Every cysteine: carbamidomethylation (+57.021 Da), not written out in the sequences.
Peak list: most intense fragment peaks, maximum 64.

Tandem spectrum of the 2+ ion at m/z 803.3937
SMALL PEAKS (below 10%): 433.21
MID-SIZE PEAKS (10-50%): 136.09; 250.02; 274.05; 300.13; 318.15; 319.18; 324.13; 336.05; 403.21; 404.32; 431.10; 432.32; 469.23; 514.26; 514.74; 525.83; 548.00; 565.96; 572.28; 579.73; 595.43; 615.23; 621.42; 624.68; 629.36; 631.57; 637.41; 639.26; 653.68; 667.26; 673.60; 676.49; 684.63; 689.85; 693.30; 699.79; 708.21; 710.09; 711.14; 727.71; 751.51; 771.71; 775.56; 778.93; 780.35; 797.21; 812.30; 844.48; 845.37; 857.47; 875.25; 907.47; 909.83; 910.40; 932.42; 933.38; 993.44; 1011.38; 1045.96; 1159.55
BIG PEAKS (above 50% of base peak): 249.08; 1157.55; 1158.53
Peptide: M[+15.9949]TSIPQGGEEQAITK [secure, 99%]
Mods: oxidation on M1
Chemical formula: C66H112N18O26S
Calculated monoisotopic mass: 1604.7716 Da
Error: +0.8 ppm
Bonds covered: 5 of 14
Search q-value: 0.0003
Measured neutral mass: 1604.773 Da
Order not fixed by the main ion series: M1-T2, P5-Q6, G8-K15
Ion assignments: b2 (249.08), b3-H2O (318.15), b3 (336.05), b4-H2O (431.10), y8 (875.25), y9 (932.42), y11 (1157.55), y11 13C (1158.53)

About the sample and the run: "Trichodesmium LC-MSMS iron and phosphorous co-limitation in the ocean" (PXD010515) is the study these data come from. The origin of the sample is Trichodesmium erythraeum IMS101. The sample: strain: IMS101. Cleaved with trypsin. Which instrument? Orbitrap Fusion. MS2 resolution: low (0.5 m/z tolerance).